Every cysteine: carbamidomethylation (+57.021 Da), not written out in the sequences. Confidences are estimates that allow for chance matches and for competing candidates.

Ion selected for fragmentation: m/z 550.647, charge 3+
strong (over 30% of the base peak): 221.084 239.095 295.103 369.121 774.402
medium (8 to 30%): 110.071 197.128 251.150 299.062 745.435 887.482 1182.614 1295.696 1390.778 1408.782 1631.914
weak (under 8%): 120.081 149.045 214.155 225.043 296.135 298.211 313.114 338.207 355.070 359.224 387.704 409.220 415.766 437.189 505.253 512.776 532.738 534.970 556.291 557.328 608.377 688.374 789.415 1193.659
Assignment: QILIASHLPSYELR(+10) [0.99]
PTMs: a heavy SILAC label on R14 | Chemical formula: C69[13C]6H122N16[15N]4O21 | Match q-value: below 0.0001 | Source protein: Acetyl-CoA carboxylase 2 (ACACB, O00763) | Position in protein: 1226-1239 | Taxon: Homo sapiens | Residues whose order the peaks leave open: Q1-I2, P9-E12, L13-R14
Ion assignments: y2 (298.211); y6 (774.402); y6^2+ (387.704); y7 (887.482); y8^2+ (512.776); y9^2+ (556.291); y10 (1182.614); y11 (1295.696); y12 (1408.782); y12-18 (1390.778); b3-17 (338.207); b6-18 (608.377); b7-18 (745.435); a2 (214.155); int(HL) (251.150); int(ASH) (296.135); int(IASH) (409.220); imm. H (110.071)

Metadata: Species: Homo sapiens. Conditions of this sample: strain: Jurkat T cells with heavy-labelled Raji B cells; material: PD-1-OST affinity-purified complexes from cell lysate; extract: Strep-Tactin affinity purification. Protein cleavage by trypsin. The mass spectrometer used for acquisition was Orbitrap Fusion Lumos. These are deconvoluted peaks, so an ion of higher charge, the precursor included, can appear at its 1+ m/z.